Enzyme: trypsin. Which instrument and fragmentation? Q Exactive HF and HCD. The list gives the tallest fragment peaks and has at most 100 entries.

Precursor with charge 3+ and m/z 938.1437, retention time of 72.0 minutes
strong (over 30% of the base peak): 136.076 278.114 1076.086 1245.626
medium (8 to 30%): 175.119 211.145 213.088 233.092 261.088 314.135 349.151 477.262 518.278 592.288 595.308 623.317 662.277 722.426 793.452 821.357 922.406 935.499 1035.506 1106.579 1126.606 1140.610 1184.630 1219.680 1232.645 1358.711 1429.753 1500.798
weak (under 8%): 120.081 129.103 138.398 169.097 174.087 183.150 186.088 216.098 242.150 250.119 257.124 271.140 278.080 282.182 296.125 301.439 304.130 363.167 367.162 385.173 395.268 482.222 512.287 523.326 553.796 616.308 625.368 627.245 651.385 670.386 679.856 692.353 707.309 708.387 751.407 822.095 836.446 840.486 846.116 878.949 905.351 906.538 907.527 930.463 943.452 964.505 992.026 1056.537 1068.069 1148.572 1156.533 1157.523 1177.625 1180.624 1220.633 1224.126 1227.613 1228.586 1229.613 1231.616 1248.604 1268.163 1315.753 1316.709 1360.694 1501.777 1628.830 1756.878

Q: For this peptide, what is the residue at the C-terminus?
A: R, arginine.

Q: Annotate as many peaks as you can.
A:
y10: 1245.626
b2: 278.114
Imm-Y: 136.076
y19++: 1076.086
b3: 349.151
y22++: 1232.645
y10++: 623.317
y7: 922.406
internal-PDT: 314.135
y12: 1429.753
y11: 1358.711
b2-NH3: 261.088
y1: 175.119
y13: 1500.798
y20++: 1126.606
y16++: 935.499
y3: 477.262
internal-PD: 213.088
internal-LP: 211.145
b6: 662.277
y6: 821.357
internal-PDTPAL: 595.308
y4: 592.288
a2: 250.119
internal-LP-CO: 183.150
internal-PAL: 282.182
y23++: 1268.163
y15++: 878.949
y14: 1628.830
internal-APDT: 385.173
internal-QQ: 257.124
y9: 1148.572
internal-PALLQQ: 651.385
b9: 943.452
internal-PALLQ: 523.326
y22-NH3++: 1224.126
y10-NH3: 1228.586
y11++: 679.856
y5: 707.309
internal-AP: 169.097
y22+++: 822.095
internal-TN: 216.098
y17++: 992.026
b10: 1056.537
internal-PDTPA: 482.222
internal-PDT-H2O: 296.125
internal-LQ: 242.150
internal-QAA: 271.140
internal-PALL: 395.268
y10-H2O: 1227.613
internal-NA: 186.088

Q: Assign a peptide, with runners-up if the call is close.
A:
1) YNAPDTPALLQQAALPLLTNDDC(cam)K(me)R [90%]